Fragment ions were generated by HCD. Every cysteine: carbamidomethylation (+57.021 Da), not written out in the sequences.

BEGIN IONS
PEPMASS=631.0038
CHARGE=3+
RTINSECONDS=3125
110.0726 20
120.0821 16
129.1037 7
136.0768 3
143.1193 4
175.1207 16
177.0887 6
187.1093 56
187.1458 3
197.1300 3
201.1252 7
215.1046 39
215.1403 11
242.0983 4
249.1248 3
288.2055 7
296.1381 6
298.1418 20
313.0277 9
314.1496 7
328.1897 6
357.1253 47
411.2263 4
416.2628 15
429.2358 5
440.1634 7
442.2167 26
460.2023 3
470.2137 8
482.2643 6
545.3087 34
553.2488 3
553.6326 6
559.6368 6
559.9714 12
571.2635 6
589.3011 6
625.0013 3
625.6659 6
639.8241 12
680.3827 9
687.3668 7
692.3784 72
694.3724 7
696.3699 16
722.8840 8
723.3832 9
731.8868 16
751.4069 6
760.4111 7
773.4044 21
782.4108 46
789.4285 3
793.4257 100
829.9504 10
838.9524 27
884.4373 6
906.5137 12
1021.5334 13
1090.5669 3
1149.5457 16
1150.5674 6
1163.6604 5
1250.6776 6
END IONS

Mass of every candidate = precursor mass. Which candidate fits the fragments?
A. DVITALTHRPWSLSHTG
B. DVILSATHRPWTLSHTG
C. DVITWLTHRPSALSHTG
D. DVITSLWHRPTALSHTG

Answer: A

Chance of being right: 99%
Peak identities: imm H at 110.0726, y2 at 177.0887, a2 at 187.1093, b2 at 215.1046, y3-H2O at 296.1381, y3 at 314.1496, b3 at 328.1897, b4-H2O at 411.2263, b4 at 429.2358, b5-H2O at 482.2643, y15+++ at 559.6368, y15+++ 13C at 559.9714, y10++ at 589.3011, precursor-H2O+++ at 625.0013, y11++ at 639.8241, y12-H2O++ at 687.3668, y12++ at 696.3699, y13-H2O++ at 722.8840, y13-H2O++ 13C at 723.3832, y13++ at 731.8868, y14-H2O++ at 773.4044, y14++ at 782.4108, b14++ at 789.4285, y15-H2O++ at 829.9504, y15++ at 838.9524, y8 at 884.4373